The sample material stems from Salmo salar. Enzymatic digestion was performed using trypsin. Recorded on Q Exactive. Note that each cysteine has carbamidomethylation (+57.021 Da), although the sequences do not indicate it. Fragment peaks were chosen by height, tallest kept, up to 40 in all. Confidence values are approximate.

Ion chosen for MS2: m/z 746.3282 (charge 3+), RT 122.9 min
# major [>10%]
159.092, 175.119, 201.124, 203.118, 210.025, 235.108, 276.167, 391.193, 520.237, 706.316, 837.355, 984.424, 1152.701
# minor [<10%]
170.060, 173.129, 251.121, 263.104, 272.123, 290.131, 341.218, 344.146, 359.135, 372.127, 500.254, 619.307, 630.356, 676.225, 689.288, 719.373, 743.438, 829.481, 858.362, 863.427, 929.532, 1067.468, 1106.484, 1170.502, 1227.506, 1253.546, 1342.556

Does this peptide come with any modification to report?
Nope.

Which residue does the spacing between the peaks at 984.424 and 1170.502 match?
Difference 186.078, in line with tryptophan (W) (residue mass 186.079).

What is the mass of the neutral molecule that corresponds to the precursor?
That works out to 2235.963 Da: (m/z − 1.00728) × 3.

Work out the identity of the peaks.
* 175.12 = y1 +R
* 520.24 = y4 +EDT
* 706.32 = y5 +W
* 837.36 = y6 +M
* 984.42 = y7 +F
* 1170.50 = y8 +W
* 1342.56 = y10 +DG
* 276.17 = b2 +FK
* 391.19 = b3 +D
* 619.31 = b5 +ID
* 1067.47 = b9
* 1253.55 = b10 +W
* 689.29 = y5-NH3
* 235.11 = internal DF-CO
* 263.10 = internal DF
* 344.15 = internal DID
* 359.14 = internal DGW
* 159.09 = imm W

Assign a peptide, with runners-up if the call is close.
FKDIDFEDGWFMWEDTR (confidence 0.99)

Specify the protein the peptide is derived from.
Phosphatidylcholine-sterol acyltransferase (lcat, A0A1S3KMB6), residues 305 to 321; it is shared, with other genes numbering 2.